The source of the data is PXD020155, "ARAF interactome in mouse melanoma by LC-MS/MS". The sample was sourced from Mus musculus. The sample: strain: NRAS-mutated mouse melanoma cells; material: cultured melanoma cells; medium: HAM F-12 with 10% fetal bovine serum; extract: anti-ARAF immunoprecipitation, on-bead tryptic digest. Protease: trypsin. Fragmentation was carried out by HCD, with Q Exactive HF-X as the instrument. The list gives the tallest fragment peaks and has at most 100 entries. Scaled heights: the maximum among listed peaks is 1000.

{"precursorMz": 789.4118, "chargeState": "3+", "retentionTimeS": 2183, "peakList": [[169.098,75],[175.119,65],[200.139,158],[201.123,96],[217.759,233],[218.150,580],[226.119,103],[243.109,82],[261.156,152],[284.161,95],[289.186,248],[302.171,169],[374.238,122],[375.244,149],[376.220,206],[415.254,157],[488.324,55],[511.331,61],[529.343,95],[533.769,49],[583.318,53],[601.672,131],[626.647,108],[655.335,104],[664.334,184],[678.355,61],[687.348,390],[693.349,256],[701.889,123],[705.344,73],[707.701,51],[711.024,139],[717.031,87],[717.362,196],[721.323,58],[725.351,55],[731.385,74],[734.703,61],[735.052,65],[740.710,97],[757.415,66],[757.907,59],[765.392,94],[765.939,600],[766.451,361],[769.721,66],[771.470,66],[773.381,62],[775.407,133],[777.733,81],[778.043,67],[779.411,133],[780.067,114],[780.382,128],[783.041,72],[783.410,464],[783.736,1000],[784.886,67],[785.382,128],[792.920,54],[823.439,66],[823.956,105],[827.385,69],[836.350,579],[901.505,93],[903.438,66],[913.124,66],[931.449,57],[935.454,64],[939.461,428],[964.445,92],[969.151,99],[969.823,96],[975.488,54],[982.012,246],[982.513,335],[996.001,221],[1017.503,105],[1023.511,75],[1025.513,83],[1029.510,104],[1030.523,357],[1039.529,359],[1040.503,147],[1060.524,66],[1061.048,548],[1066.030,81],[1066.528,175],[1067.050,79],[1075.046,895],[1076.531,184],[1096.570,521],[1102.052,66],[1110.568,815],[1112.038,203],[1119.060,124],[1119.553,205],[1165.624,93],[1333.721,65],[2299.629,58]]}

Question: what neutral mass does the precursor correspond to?
Result 2365.214 Da; calc: (m/z − 1.00728) × 3.

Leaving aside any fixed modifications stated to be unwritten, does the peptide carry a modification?
No, there is none to report.

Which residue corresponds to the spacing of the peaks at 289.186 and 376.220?
That is a gap of 87.034, so it matches serine (S) (residue mass 87.032).

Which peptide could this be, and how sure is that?
SAYQDRDKPAQIRFSNISAAK, 99%

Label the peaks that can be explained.
218.150 (y2) | 289.186 (y3) | 376.220 (y4) | 302.171 (y6^2) | 701.889 (y13^2) | 765.939 (y14^2) | 823.439 (y15^2) | 901.505 (y16^2) | 721.323 (b6) | 836.350 (b7) | 964.445 (b8) | 687.348 (b12^2) | 765.392 (b13^2) | 939.461 (b16^2) | 996.001 (b17^2) | 1039.529 (b18^2) | 1075.046 (b19^2) | 1110.568 (b20^2) | 200.139 (y2-18) | 201.123 (y2-17) | 757.415 (y14-17^2) | 1030.523 (b18-18^2) | 1066.030 (b19-18^2) | 1066.528 (b19-17^2) | 1102.052 (b20-17^2) | 783.410 (prec-18^3) | 783.736 (prec-17^3) | 169.098 (PA internal)

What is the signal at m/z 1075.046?
Peak m/z 1075.046 -> b19^2: the first 19 residues (SAYQDRDKPAQIRFSNISA), charge 2+.